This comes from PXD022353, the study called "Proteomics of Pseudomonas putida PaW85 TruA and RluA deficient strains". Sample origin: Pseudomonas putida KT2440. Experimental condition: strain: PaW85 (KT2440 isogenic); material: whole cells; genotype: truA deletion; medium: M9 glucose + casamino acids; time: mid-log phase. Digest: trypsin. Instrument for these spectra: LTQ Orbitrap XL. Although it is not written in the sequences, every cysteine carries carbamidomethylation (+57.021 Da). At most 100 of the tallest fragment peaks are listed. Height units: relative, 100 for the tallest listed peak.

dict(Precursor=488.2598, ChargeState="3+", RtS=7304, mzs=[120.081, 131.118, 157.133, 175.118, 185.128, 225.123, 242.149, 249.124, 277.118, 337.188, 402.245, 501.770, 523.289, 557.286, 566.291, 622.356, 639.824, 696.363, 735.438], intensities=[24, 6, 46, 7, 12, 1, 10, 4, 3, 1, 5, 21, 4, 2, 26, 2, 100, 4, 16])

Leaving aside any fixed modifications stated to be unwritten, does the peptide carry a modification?
No, there is none to report.

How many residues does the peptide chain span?
12 residues in total.

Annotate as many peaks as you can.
{"y1 +R": 175.118, "y3 +QV": 402.245, "y5^2 +RD": 337.188, "y8^2 +SIE": 501.770, "y9^2 +E": 566.291, "y10^2 +F": 639.824, "y11^2 +L": 696.363, "b2 +AL": 185.128, "y9-H2O^2": 557.286, "a2": 157.133, "int FE-CO": 249.124, "int FE": 277.118, "imm(F)": 120.081}

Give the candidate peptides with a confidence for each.
1. ALFESIERDQVR - 0.99

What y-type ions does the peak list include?
y1, y3, y5, y8, y9, y10 and y11.

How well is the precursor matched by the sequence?
0.0 ppm, based on a calculated m/z of 488.2598.

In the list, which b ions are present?
b2.